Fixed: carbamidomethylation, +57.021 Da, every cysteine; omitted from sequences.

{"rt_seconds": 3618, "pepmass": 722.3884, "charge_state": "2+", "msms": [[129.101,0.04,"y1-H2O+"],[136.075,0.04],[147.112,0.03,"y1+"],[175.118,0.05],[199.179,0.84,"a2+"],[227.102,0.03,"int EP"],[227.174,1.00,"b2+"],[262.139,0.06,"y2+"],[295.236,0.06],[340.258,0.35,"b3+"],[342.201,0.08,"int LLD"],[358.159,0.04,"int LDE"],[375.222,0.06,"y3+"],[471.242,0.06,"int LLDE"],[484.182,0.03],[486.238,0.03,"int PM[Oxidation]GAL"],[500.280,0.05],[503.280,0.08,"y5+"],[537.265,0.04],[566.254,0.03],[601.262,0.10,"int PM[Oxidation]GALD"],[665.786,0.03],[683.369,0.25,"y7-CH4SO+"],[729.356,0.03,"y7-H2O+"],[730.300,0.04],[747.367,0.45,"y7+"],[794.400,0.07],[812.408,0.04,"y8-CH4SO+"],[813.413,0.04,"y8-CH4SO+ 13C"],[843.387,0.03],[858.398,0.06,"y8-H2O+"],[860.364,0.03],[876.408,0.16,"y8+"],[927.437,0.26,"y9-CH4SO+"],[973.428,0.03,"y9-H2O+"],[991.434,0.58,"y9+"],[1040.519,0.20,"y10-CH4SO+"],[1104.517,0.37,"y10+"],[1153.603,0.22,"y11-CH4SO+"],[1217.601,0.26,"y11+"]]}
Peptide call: LLLLDEPM[Oxidation]GALDK
Probability: 0.99
PTMs: oxidation on M8
Formula: C64H110N14O21S
Precursor error: -4.7 ppm
Cleavages seen: 9 of 12
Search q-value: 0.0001
Precursor neutral mass: 1442.762 Da

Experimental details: Proteolysis was carried out with trypsin. Fragmentation: HCD; instrument: Orbitrap Fusion Lumos.